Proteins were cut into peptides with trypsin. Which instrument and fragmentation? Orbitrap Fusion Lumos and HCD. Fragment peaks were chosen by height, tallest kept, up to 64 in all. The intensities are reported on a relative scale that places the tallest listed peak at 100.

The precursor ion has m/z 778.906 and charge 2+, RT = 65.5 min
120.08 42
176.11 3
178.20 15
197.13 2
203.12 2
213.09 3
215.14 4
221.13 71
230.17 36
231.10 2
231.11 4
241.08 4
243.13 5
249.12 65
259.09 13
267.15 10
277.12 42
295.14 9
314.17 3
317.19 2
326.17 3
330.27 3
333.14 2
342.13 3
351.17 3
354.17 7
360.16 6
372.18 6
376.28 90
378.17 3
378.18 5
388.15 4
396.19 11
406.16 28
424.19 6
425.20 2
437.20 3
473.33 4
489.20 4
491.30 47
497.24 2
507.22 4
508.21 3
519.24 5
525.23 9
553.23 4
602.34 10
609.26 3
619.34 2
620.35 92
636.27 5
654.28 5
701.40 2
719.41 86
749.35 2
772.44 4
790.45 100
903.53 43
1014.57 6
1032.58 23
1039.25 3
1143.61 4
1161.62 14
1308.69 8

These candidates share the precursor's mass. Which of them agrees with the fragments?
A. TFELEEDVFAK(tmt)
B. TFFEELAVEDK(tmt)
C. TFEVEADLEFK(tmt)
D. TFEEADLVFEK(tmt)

Choose B, TFFEELAVEDK(tmt). Matched b and y ions per candidate: 4 for A, 13 for B, 4 for C and 4 for D.

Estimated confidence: 99%
Assignments:
ion	m/z
Imm-F	120.08
internal-EL-CO	215.14
a2	221.13
whole tag	230.17
internal-EE-CO	231.10
b2-H2O	231.11
internal-EE-H2O	241.08
internal-EL	243.13
b2	249.12
internal-EE	259.09
internal-FF-CO	267.15
internal-FE	277.12
internal-FF	295.14
internal-ELA	314.17
internal-EEL-H2O	354.17
internal-EEL	372.18
y1	376.28
b3-H2O	378.18
internal-FEE-H2O	388.15
b3	396.19
internal-FEE	406.16
internal-FFE	424.19
y2	491.30
a4	497.24
b4-H2O	507.22
internal-FEEL	519.24
b4	525.23
internal-FFEE	553.23
y3-H2O	602.34
y3	620.35
b5-H2O	636.27
b5	654.28
y4-H2O	701.40
y4	719.41
b6-H2O	749.35
y5-H2O	772.44
y5	790.45
y6	903.53
y7-H2O	1014.57
y7	1032.58
y8-H2O	1143.61
y8	1161.62
y9	1308.69